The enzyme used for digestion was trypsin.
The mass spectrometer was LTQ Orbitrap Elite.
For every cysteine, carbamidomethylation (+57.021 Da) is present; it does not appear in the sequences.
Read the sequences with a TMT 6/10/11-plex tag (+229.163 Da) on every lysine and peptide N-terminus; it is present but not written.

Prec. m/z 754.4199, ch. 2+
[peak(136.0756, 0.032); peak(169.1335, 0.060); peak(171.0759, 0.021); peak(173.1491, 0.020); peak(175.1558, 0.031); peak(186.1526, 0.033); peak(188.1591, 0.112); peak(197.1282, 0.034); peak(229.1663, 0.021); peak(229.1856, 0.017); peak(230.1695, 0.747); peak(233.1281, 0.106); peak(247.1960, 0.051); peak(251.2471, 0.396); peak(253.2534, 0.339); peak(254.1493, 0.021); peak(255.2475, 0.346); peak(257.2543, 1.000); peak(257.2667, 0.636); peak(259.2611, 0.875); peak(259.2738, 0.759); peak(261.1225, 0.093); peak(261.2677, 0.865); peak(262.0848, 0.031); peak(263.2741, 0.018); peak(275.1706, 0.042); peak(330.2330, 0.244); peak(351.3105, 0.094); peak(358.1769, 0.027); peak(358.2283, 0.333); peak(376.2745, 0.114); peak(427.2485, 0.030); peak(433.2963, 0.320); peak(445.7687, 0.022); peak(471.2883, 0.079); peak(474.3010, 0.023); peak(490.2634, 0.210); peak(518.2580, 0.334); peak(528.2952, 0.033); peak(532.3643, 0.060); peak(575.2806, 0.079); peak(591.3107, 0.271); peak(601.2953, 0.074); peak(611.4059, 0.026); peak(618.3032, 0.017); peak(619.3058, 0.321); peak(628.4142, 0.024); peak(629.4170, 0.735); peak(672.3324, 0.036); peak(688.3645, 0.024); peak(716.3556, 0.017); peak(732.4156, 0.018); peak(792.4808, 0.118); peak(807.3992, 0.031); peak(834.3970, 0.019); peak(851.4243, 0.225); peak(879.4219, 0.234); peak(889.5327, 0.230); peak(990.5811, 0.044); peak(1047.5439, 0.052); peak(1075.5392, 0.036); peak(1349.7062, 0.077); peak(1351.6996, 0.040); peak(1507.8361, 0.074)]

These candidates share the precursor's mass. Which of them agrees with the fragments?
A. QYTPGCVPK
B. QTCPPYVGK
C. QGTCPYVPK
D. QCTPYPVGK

Choose D, QCTPYPVGK. Matched b and y ions stand at 3 for A, 9 for B, 2 for C and 13 for D.

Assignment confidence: almost certain
Peak assignments:
mz,ion
230.17,cleaved tag
629.42,y4
518.26,b2
358.23,b1
619.31,b3
433.30,y2
591.31,a3
330.23,a1
879.42,b5
889.53,y6
851.42,a5
490.26,a2
792.48,y5
376.27,y1
601.30,b3-H2O
1507.84,prec
532.36,y3
1047.54,a7
990.58,y7
1075.54,b7
136.08,imm. Y
358.18,internal PYP
611.41,y4-H2O
688.36,a4
254.15,internal PVG
716.36,b4